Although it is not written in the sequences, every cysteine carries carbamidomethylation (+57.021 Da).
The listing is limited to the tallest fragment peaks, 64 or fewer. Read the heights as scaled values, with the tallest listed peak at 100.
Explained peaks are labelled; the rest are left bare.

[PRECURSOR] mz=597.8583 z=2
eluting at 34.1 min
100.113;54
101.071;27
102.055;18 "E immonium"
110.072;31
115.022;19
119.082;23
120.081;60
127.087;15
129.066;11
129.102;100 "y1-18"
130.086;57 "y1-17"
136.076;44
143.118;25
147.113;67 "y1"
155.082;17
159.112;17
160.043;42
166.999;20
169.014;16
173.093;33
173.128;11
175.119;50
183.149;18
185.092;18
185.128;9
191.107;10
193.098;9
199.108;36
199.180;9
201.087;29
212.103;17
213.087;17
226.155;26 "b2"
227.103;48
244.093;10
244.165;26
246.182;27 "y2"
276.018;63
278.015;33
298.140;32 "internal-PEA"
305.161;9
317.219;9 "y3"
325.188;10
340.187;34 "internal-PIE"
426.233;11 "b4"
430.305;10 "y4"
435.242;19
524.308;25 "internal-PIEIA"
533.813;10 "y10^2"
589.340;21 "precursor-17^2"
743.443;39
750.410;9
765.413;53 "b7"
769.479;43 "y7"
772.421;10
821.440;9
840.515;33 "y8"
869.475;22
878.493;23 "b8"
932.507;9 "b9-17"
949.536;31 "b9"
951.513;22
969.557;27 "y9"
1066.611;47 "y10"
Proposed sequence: KPEAPIEIAVK (confident, 99%)
Formula: C55H95N13O16; Calculated monoisotopic mass: 1193.7020 Da; Explained intensity: 41%; Backbone bonds with an ion: 8 of 10; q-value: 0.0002

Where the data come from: Protease used: trypsin. Fragment spectra were generated by HCD and measured on Q Exactive.